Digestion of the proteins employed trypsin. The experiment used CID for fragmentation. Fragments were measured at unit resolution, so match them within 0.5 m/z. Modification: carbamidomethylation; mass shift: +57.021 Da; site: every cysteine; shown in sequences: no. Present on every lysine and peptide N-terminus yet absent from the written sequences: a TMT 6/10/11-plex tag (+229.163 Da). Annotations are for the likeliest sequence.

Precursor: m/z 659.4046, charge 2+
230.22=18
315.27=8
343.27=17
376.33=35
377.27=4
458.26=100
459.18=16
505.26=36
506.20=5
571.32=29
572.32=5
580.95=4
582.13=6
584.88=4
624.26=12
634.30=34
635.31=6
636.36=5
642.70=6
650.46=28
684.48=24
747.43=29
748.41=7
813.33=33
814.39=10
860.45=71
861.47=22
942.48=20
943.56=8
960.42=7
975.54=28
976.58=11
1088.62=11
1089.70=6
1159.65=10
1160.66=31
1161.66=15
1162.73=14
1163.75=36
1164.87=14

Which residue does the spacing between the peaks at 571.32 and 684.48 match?
With a residue mass of 113.08, leucine or isoleucine (L/I) matches the gap of 113.16.

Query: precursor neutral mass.
Result 1316.795 Da; calc: (m/z − 1.00728) × 2.

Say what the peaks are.
458.26  b2
860.45  y5
505.26  y2
376.33  y1
634.30  y3
813.33  b5
571.32  b3
747.43  y4
975.54  y6
650.46  precursor-H2O++
684.48  b4
861.47  y5 13C
942.48  b6
343.27  b1
459.18  b2 13C
976.58  y6 13C
814.39  b5 13C
943.56  b6 13C
315.27  a1
748.41  y4 13C
635.31  y3 13C
506.20  y2 13C
572.32  b3 13C
377.27  y1 13C

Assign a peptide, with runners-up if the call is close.
- LDLLEEK | secure, 99%

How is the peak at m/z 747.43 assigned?
The identity of the m/z 747.43 peak is y4: the last 4 residues (LEEK), charge 1+.